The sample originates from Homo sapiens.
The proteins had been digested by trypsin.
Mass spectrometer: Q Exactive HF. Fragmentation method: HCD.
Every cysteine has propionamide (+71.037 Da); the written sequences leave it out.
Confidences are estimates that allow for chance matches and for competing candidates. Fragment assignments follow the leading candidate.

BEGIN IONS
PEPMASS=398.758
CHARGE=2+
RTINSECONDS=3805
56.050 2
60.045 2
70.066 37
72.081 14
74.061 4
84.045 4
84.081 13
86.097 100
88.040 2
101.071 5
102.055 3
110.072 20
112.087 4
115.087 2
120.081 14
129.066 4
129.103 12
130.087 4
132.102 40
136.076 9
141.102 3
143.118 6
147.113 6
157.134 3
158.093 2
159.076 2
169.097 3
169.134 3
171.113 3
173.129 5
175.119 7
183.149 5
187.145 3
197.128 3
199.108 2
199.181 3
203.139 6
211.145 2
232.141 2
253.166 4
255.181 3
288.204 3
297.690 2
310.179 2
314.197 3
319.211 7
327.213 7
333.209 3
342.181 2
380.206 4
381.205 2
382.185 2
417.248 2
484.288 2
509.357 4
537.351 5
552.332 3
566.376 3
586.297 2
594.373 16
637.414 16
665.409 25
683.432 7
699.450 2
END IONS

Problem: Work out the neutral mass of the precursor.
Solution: Subtract 1.00728 from the m/z and multiply the result by 2: 795.501 Da.

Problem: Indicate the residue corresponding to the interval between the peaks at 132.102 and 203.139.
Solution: The gap is 71.037, which matches alanine (A), residue mass 71.037.

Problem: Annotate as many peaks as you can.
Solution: immonium L/I = 86.10; y1 = 132.10; immonium P = 70.07; b7 = 665.41; b6 = 594.37; a7 = 637.41; b3 = 327.21; y2 = 203.14; a2 = 143.12; b5 = 537.35; int(PI-CO) = 183.15; int(GA-CO) = 101.07; immonium R-NH3 = 112.09; a5 = 509.36; int(GA) = 129.07; b7++ = 333.21; a6 = 566.38; b2 = 171.11; int(PI) = 211.15; b6++ = 297.69

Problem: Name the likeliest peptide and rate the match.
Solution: LGRPIGAL [confident]

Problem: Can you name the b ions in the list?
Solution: b2, b3, b5, b6 and b7.

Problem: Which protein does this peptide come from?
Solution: Chromatin target of PRMT1 protein (CHTOP, Q9Y3Y2), residues 88 to 95.